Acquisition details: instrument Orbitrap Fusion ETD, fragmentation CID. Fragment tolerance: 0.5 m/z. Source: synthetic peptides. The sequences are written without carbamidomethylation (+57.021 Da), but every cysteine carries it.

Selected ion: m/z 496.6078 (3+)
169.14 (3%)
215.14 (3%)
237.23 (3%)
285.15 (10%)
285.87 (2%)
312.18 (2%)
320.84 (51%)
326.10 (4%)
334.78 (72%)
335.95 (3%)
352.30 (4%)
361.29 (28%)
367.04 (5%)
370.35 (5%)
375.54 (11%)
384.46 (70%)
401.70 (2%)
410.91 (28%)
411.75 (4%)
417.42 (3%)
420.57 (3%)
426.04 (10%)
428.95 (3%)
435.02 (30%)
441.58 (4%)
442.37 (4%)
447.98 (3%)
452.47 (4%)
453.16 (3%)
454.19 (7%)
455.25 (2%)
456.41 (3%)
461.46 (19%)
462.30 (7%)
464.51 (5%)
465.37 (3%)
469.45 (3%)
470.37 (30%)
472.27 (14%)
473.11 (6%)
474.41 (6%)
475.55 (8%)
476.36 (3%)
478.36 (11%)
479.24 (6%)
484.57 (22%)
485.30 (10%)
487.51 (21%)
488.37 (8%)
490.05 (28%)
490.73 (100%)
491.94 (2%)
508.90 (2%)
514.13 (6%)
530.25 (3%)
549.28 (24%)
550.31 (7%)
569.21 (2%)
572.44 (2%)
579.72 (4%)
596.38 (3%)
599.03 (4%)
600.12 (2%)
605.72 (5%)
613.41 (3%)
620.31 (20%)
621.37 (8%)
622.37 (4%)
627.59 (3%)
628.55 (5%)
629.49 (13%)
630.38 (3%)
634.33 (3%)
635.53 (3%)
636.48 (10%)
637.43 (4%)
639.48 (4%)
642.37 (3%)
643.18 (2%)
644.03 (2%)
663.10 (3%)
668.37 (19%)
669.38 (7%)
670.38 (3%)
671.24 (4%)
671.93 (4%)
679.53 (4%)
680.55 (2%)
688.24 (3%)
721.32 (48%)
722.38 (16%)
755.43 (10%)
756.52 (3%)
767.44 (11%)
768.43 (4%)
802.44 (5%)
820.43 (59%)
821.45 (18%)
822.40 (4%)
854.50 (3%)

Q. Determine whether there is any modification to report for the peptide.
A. No reportable modification.

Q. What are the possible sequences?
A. KQSQPVVTASDISK
ID confidence: secure

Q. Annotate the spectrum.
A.
precursor-H2O+++	490.73
b6++	334.78
b7++	384.46
y8	820.43
y7	721.32
b9++	470.37
b8++	435.02
y8++	410.91
y7++	361.29
y5	549.28
y6	620.31
b9-H2O++	461.46
b6	668.37
y8 isotope	821.45
y7 isotope	722.38
b4	472.27
b7	767.44
b5++	285.15
y6 isotope	621.37
y5 isotope	550.31
b6 isotope	669.38
b4 isotope	473.11
b7 isotope	768.43
b5	569.21

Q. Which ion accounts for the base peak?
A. m/z 490.73 is assigned as precursor-H2O+++, that is, the whole peptide after loss of water.

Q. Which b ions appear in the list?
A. b4, b5, b6, b7, b8 and b9.